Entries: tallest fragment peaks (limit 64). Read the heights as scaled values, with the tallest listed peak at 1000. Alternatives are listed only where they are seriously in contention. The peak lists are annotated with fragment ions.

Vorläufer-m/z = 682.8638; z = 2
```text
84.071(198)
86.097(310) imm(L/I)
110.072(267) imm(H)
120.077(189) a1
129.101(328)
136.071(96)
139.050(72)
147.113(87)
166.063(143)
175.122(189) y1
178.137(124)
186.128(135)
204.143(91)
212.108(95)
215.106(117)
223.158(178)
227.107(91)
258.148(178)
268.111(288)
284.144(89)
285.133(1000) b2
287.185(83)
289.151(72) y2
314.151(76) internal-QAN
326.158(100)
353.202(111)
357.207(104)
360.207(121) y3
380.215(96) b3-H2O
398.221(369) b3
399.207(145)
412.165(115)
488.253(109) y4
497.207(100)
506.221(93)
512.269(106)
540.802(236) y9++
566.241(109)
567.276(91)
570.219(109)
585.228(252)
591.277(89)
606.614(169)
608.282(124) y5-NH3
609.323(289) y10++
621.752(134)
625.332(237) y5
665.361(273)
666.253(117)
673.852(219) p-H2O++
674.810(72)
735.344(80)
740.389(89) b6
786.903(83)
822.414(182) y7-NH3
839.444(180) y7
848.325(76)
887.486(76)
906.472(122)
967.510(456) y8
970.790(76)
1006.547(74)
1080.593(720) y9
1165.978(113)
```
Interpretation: FHLQTLHQANR, 99%
Modified residues: none
Chemical formula: C60H93N21O16
Theoretical neutral mass: 1363.7109 Da
Precursor error: +1.6 ppm
Matched intensity: 51%
Backbone bonds with an ion: 9 of 10
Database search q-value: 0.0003
From protein: Probable serine/threonine-protein kinase kinX (LOC100577919, A0A7M7L9E8)
Protein's organism: Apis mellifera

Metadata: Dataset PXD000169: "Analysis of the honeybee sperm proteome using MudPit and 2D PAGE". organism=Apis mellifera. The sample: material: sperm; time: adult male, 2-3 weeks after emergence; method: MudPIT, strong cation exchange then C18, Agilent QTOF. Protein cleavage by trypsin.